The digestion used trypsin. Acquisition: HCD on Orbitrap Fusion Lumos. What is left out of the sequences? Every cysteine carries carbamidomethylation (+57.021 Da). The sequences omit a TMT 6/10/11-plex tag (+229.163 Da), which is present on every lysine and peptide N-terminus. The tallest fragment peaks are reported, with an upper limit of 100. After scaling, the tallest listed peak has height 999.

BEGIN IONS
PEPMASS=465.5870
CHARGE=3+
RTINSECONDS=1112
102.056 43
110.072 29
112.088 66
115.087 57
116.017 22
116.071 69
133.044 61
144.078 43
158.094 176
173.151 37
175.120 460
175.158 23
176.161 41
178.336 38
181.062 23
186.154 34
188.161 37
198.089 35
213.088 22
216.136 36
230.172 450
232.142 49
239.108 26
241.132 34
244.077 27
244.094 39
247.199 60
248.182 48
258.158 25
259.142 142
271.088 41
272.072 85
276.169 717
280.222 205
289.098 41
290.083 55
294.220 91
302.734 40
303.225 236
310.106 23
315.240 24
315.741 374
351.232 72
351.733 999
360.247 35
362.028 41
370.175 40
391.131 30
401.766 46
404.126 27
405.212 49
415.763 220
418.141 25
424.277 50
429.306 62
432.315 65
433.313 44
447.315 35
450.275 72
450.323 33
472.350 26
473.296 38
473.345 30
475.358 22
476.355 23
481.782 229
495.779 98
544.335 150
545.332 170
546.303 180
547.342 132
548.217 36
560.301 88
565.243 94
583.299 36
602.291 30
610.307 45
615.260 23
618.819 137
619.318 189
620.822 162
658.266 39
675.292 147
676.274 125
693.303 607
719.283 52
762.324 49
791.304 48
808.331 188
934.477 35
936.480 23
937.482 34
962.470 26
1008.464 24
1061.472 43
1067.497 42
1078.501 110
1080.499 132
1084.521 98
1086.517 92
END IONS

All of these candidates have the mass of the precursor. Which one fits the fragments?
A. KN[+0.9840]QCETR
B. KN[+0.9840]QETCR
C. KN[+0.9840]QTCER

Candidate A: KN[+0.9840]QCETR. In terms of matched b and y ions, the counts are 11 for A, 7 for B and 8 for C.

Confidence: 99%
Ions assigned: 102.06 = immonium E, 112.09 = immonium R-NH3, 133.04 = immonium C(cam), 158.09 = y1-NH3+, 175.12 = y1+, 230.17 = whole tag, 244.09 = internal N[+0.9840]Q, 258.16 = y2-H2O+, 259.14 = y2-NH3+, 272.07 = internal CE-H2O, 276.17 = y2+, 289.10 = internal QC, 290.08 = internal CE, 294.22 = b1++, 351.73 = b2++, 391.13 = internal CET, 404.13 = internal N[+0.9840]QC, 405.21 = y3+, 415.76 = b3++, 418.14 = internal QCE, 495.78 = b4++, 548.22 = y4-NH3+, 560.30 = b5++, 565.24 = y4+, 675.29 = y5-H2O+, 676.27 = y5-NH3+, 693.30 = y5+, 791.30 = y6-NH3+, 808.33 = y6+